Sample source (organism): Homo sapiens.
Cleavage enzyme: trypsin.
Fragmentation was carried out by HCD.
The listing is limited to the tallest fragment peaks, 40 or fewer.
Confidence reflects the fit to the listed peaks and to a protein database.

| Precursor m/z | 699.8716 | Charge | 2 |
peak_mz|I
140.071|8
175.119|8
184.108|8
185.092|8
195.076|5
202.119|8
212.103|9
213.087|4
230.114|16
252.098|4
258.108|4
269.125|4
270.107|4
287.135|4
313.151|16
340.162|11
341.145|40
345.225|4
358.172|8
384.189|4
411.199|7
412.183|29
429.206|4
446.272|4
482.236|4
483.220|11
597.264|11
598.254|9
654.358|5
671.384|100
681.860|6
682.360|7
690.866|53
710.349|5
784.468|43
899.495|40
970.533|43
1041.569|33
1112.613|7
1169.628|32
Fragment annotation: y6 (671.384), parent-H2O^2 (690.866), y7 (784.468), y9 (970.533), y8 (899.495), b4-NH3 (341.145), y10 (1041.569), y12 (1169.628), b5-NH3 (412.183), b2 (230.114), b4-H2O (340.162), b7-H2O (597.264), b6-NH3 (483.220), b2-H2O (212.103), y1 (175.119), b4 (358.172), a2 (202.119), b5-H2O (411.199), y11 (1112.613), y6-NH3 (654.358), b8-H2O (710.349), b3-NH3 (270.107), b3-H2O (269.125), b2-NH3 (213.087), internal AAD (258.108), y4 (446.272), b5 (429.206), b6-H2O (482.236), b3 (287.135), y3 (345.225)
Proposed peptide: QTGAAADIPQTAVR
Conf.: 99%
Modified residues: none; Mass error: +1.7 ppm; Intensity explained: 88%; Bond coverage: 10 of 13; From protein: Protein FAM90A1 (FAM90A1, Q86YD7); Protein positions: 203-216; Species: Homo sapiens; Measured neutral mass: 1397.729 Da; Order not shown by the fragments: Q1-T2, P9-Q10, A12-V13